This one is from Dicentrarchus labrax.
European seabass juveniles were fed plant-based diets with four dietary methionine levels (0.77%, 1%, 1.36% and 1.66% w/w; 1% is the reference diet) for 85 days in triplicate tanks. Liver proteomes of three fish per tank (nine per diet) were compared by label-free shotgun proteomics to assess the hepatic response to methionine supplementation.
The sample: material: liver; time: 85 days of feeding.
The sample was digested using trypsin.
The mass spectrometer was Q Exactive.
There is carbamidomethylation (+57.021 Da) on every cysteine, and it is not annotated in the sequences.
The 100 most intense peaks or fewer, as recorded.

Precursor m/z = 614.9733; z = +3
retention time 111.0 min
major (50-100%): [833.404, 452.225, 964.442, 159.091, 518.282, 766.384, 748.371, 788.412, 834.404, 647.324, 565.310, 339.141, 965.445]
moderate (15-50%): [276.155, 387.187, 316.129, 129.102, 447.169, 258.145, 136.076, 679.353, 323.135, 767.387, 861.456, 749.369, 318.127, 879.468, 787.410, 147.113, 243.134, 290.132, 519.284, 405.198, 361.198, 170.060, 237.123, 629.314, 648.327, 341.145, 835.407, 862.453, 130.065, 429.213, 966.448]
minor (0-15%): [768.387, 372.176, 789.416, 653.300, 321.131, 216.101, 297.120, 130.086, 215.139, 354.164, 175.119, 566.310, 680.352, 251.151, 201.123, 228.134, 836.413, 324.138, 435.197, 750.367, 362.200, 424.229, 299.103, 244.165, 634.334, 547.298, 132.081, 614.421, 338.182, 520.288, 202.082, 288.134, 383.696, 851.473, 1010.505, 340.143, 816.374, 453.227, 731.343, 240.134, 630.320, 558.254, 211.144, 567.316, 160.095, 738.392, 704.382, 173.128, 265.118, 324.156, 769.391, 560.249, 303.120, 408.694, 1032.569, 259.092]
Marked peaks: 147.113 (y1); 276.155 (y2); 405.198 (y3); 518.282 (y4); 647.324 (y5); 833.404 (y6); 964.442 (y7); 202.082 (b2); 339.141 (b3); 452.225 (b4); 565.310 (b5); 679.353 (b6); 766.384 (b7); 383.696 (b7++); 879.468 (b8); 1010.505 (b9); 129.102 (y1-H2O); 130.086 (y1-NH3); 258.145 (y2-H2O); 387.187 (y3-H2O); 629.314 (y5-H2O); 816.374 (y6-NH3); 408.694 (y6-NH3++); 321.131 (b3-H2O); 435.197 (b4-NH3); 547.298 (b5-H2O); 748.371 (b7-H2O); 861.456 (b8-H2O); 424.229 (a4); 738.392 (a7); 851.473 (a8); 173.128 (SL-CO internal); 201.123 (SL internal); 215.139 (EL-CO internal); 228.134 (IN internal); 243.134 (EL internal); 251.151 (HL internal); 259.092 (EE internal); 288.134 (WE-CO internal); 290.132 (MW-CO internal); 316.129 (WE internal); 318.127 (MW internal); 338.182 (SHL internal); 354.164 (ELE-H2O internal); 372.176 (ELE internal); 429.213 (WEL internal); 447.169 (MWE internal); 558.254 (WELE internal); 560.249 (LMWE internal); 159.091 (imm(W)); 160.095 (imm(W) iso1); 340.143 (b3 iso1); 453.227 (b4 iso1); 519.284 (y4 iso1); 520.288 (y4 iso2); 566.310 (b5 iso1); 567.316 (b5 iso2); 630.320 (y5-H2O iso1); 648.327 (y5 iso1); 680.352 (b6 iso1); 749.369 (b7-H2O iso1); 750.367 (b7-H2O iso2); 767.387 (b7 iso1); 768.387 (b7 iso2); 769.391 (b7 iso3); 834.404 (y6 iso1); 835.407 (y6 iso2); 836.413 (y6 iso3); 862.453 (b8-H2O iso1); 965.445 (y7 iso1); 966.448 (y7 iso2)
Proposed peptide: NSHLINSLMWELEEK - almost certain
Modified residues: none
Formula: C81H127N21O26S
Calculated monoisotopic mass: 1841.8982 Da
Precursor mass error: -0.1 ppm
Protein match: Eukaryotic translation initiation factor 3 subunit H (EIF3H, A0A8C4I728)
Organism: Dicentrarchus labrax